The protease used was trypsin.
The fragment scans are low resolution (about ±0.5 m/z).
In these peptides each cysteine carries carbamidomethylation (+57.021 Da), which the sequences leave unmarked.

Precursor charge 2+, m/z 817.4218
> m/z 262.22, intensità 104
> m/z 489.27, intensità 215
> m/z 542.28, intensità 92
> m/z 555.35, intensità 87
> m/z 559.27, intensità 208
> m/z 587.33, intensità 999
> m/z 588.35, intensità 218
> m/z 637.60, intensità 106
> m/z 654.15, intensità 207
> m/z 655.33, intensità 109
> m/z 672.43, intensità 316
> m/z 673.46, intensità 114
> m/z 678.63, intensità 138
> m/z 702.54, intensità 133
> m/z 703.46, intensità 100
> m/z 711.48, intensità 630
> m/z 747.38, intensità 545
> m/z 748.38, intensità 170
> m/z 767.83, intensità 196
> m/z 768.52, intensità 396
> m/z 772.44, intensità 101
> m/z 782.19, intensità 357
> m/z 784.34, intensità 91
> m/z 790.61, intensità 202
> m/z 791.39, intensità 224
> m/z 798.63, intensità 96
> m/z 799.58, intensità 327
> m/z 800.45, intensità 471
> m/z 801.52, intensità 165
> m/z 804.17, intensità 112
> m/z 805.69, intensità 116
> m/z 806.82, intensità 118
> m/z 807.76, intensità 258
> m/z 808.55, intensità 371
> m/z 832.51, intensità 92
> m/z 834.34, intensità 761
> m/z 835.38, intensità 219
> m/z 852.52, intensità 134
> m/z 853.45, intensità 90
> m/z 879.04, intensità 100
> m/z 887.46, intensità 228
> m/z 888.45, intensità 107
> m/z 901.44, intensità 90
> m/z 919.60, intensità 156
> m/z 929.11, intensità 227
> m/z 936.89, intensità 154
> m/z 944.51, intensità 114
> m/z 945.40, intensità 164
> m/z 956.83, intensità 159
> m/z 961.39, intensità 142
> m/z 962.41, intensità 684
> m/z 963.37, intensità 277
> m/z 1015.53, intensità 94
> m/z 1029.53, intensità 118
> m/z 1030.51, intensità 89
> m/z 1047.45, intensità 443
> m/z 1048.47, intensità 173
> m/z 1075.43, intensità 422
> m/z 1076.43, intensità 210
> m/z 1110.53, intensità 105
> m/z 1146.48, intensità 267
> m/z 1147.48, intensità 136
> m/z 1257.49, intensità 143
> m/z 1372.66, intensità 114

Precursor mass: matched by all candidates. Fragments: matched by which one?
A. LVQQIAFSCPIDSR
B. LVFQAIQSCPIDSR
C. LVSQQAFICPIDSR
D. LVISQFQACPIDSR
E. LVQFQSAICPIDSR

Answer: B
Matched b and y ions per candidate: 10 for A, 16 for B, 8 for C, 8 for D and 10 for E.

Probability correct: 99%
Fragment assignments:
- y2, 262.22
- b5-NH3, 542.28
- b5, 559.27
- y5, 587.33
- y5 M+1, 588.35
- b6, 672.43
- b6 M+1, 673.46
- y12++, 711.48
- y6, 747.38
- y6 M+1, 748.38
- a7, 772.44
- b7, 800.45
- b7 M+1, 801.52
- precursor-H2O++, 808.55
- y7, 834.34
- y7 M+1, 835.38
- b8, 887.46
- b8 M+1, 888.45
- y8-NH3, 945.40
- y8, 962.41
- y8 M+1, 963.37
- b9-H2O, 1029.53
- b9, 1047.45
- b9 M+1, 1048.47
- y9, 1075.43
- y9 M+1, 1076.43
- y10, 1146.48
- y10 M+1, 1147.48
- b11 or y11-NH3, 1257.49
- b12, 1372.66